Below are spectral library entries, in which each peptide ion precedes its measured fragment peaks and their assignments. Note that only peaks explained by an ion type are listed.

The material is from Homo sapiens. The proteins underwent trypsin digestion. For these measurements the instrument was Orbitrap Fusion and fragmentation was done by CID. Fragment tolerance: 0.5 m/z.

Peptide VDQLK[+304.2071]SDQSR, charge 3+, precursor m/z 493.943
m/z = 172.13 | rel = 9 | label = b3^2+ / m/z = 175.04 | rel = 2 | label = y1 / m/z = 215.04 | rel = 6 | label = b2 / m/z = 262.14 | rel = 4 | label = y2 / m/z = 343.19 | rel = 15 | label = b3 / m/z = 390.20 | rel = 16 | label = y3
m/z = 391.17 | rel = 3 | label = y3 13C / m/z = 422.69 | rel = 39 | label = y8^3+ / m/z = 435.80 | rel = 14 | label = b5-H2O^2+ / m/z = 438.25 | rel = 3 | label = b4-H2O / m/z = 444.85 | rel = 100 | label = b5^2+ / m/z = 456.30 | rel = 14 | label = b4
m/z = 457.30 | rel = 3 | label = b4 13C / m/z = 479.48 | rel = 18 | label = b6-H2O^2+ / m/z = 487.97 | rel = 22 | label = parent-H2O^3+ / m/z = 505.26 | rel = 16 | label = y4 / m/z = 506.33 | rel = 4 | label = y4 13C / m/z = 512.93 | rel = 94 | label = y6^2+
m/z = 546.02 | rel = 15 | label = b7^2+ / m/z = 569.54 | rel = 52 | label = y7^2+ / m/z = 592.29 | rel = 94 | label = y5 / m/z = 593.29 | rel = 20 | label = y5 13C / m/z = 633.57 | rel = 31 | label = y8^2+ / m/z = 691.08 | rel = 13 | label = y9^2+
Confidence: very strong, 99%

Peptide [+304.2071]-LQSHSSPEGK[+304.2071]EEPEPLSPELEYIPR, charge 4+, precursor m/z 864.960
m/z = 418.28 | rel = 9 | label = b1 / m/z = 548.39 | rel = 22 | label = y4 / m/z = 585.96 | rel = 11 | label = b8^2+ / m/z = 640.13 | rel = 100 | label = b12^3+ / m/z = 657.42 | rel = 18 | label = y11^2+ / m/z = 677.32 | rel = 12 | label = y5
m/z = 715.48 | rel = 87 | label = b14^3+ / m/z = 770.55 | rel = 29 | label = b4 or y13^2+ / m/z = 785.70 | rel = 35 | label = b16^3+ / m/z = 790.38 | rel = 13 | label = y6 / m/z = 814.61 | rel = 49 | label = b17^3+ / m/z = 830.45 | rel = 8 | label = b10^2+
m/z = 927.51 | rel = 11 | label = b6-NH3 or b20^3+ / m/z = 944.55 | rel = 13 | label = b6 / m/z = 959.77 | rel = 62 | label = b12^2+ / m/z = 1016.61 | rel = 50 | label = y8 / m/z = 1017.71 | rel = 29 | label = y8 13C / m/z = 1072.77 | rel = 64 | label = b14^2+
m/z = 1103.59 | rel = 27 | label = y9 / m/z = 1104.65 | rel = 20 | label = y9 13C / m/z = 1177.74 | rel = 9 | label = b16^2+ / m/z = 1257.53 | rel = 72 | label = y19^2+ / m/z = 1313.78 | rel = 32 | label = y11 / m/z = 1314.73 | rel = 16 | label = y11 13C
m/z = 1539.86 | rel = 27 | label = y13 / m/z = 1540.85 | rel = 14 | label = y13 13C
Confidence: very strong, 99%

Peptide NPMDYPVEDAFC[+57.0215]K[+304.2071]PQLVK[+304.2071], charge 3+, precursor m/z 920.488
m/z = 326.13 | rel = 2 | label = b3-NH3 / m/z = 441.17 | rel = 3 | label = b4-NH3 / m/z = 451.34 | rel = 12 | label = y1 / m/z = 458.21 | rel = 6 | label = b4 / m/z = 550.46 | rel = 6 | label = y2 / m/z = 621.23 | rel = 8 | label = b5
m/z = 622.14 | rel = 2 | label = b5 13C / m/z = 663.57 | rel = 4 | label = y3 / m/z = 741.06 | rel = 12 | label = y7^2+ / m/z = 850.19 | rel = 14 | label = y9^2+ / m/z = 882.67 | rel = 19 | label = y17^3+ / m/z = 888.63 | rel = 39 | label = y5
m/z = 889.66 | rel = 12 | label = y5 13C / m/z = 907.57 | rel = 8 | label = y10^2+ / m/z = 936.64 | rel = 17 | label = b13^2+ / m/z = 972.16 | rel = 8 | label = y11^2+ / m/z = 1070.40 | rel = 100 | label = y13^2+ / m/z = 1151.93 | rel = 22 | label = y14^2+
m/z = 1155.28 | rel = 12 | label = b17^2+ / m/z = 1209.42 | rel = 22 | label = y15^2+ / m/z = 1274.85 | rel = 3 | label = y16^2+ / m/z = 1279.59 | rel = 3 | label = b11
Confidence: very strong, 99%